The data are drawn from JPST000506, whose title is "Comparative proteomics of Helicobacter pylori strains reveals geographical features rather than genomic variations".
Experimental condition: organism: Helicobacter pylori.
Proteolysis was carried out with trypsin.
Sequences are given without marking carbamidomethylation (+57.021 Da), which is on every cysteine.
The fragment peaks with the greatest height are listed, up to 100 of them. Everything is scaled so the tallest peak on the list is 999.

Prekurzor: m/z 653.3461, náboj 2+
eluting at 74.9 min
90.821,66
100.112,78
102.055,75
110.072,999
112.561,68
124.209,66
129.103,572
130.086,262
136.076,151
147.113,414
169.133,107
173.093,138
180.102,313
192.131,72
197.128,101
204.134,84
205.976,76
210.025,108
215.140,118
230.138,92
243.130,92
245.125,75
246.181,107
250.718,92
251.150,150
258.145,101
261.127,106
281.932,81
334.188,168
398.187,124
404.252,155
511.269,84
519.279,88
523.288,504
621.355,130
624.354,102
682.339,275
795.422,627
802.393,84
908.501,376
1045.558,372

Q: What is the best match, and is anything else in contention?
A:
* LM[Oxidation]HLLYDASVK 99%

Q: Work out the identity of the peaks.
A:
mz,ion
110.072,immonium H
129.103,y1-H2O
130.086,y1-NH3
136.076,immonium Y
147.113,y1
197.128,b2-CH4SO
246.181,y2
251.150,internal HL
258.145,internal ASV
261.127,b2
334.188,b3-CH4SO
398.187,b3
404.252,y4
511.269,b4
519.279,y5
523.288,y9^2
624.354,b5
682.339,y6
795.422,y7
908.501,y8
1045.558,y9

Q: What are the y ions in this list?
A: y1, y2, y4, y5, y6, y7, y8 and y9.

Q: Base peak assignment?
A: That's immonium H at m/z 110.072, in other words the immonium ion of histidine.

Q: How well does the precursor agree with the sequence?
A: m/z (calc) = 653.3472; error = -1.7 ppm.